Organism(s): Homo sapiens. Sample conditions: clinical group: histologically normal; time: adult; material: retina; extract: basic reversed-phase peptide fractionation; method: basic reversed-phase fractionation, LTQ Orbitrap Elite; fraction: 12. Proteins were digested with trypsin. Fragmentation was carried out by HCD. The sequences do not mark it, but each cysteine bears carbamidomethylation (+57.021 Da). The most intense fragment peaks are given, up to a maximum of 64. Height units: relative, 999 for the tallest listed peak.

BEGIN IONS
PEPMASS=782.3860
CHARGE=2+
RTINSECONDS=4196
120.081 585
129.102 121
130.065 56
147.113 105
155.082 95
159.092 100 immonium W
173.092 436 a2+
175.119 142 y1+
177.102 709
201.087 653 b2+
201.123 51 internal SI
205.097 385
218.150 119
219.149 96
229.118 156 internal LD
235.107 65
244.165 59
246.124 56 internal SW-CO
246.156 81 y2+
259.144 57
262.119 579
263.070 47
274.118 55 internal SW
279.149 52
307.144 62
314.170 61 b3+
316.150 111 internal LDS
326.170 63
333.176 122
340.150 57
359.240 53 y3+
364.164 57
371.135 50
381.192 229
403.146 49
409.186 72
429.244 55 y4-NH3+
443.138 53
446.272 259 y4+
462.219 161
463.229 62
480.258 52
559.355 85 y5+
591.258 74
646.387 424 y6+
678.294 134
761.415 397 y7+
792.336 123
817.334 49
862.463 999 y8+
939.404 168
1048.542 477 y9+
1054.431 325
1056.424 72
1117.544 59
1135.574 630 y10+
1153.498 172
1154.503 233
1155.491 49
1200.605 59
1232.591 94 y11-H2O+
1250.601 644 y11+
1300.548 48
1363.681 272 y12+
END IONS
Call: AELDSWTDSISLAR (near certain, 99%)
Molecular formula: C67H106N18O25
Calculated mass: 1562.7577 Da
Matched intensity: 52%
From protein: Spectrin beta chain, non-erythrocytic 5 (SPTBN5, Q9NRC6)
Position in protein: 2517-2530
Taxon: Homo sapiens
Measured neutral mass: 1562.757 Da